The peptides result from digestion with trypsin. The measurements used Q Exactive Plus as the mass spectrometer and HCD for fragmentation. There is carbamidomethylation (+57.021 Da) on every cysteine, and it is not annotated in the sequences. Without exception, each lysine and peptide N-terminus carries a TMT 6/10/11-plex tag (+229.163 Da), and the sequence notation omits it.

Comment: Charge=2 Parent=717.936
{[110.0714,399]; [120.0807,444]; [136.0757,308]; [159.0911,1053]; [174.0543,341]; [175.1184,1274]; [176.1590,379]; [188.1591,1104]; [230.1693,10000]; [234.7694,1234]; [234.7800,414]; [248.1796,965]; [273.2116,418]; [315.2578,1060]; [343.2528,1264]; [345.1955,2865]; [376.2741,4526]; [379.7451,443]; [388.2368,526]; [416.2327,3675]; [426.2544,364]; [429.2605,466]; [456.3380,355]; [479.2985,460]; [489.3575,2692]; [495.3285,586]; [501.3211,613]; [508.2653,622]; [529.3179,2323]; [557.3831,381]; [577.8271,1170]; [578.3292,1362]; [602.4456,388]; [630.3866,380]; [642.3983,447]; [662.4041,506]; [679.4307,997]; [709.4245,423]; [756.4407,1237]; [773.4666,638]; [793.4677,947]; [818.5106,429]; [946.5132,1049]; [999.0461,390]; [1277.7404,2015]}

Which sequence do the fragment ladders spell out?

Converting the precursor at m/z 717.936 (2+) to neutral mass gives 1433.857 Da.

y ions, from the C-terminus, starting at water plus a proton (19.018):
y1 376.2741: +357.2563 = K(+229.16)
y2 489.3575: +113.0834 = L/I
y3 679.4307: +190.0732 = W(+3.99)
y4 793.4677: +114.0370 = N
Subtracting the last y ion from MH+: 641.40 = an unread stretch

b-ion ladder, read starting at the N-terminus, from a single proton (1.007):
b1 345.1955: +344.1882 = D with the terminal +229.16
b2 416.2327: +71.0372 = A
b3 529.3179: +113.0852 = L/I
b4 642.3983: +113.0804 = L/I
b5 756.4407: +114.0424 = N
b6 946.5132: +190.0725 = W(+3.99)
Last b -> MH+ - H2O (whole peptide): 470.34 = a mass that would fit K(+229.16) + L/I

The matched peptide reads DALLNW(kyn)LK and has a calculated mass of 1433.865 Da. The masses do not tell L from I, so that choice is not read from the ladders.

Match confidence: 0.90
Matched peaks: [(376.2741, "y(1)"), (489.3575, "y(2)"), (679.4307, "y(3)"), (793.4677, "y(4)"), (345.1955, "b(1)"), (416.2327, "b(2)"), (529.3179, "b(3)"), (642.3983, "b(4)"), (756.4407, "b(5)"), (946.5132, "b(6)"), (662.4041, "y(3)-17"), (388.2368, "a(2)"), (501.3211, "a(3)"), (709.4245, "prec-17(2+)"), (159.0911, "imm W"), (230.1693, "intact tag")]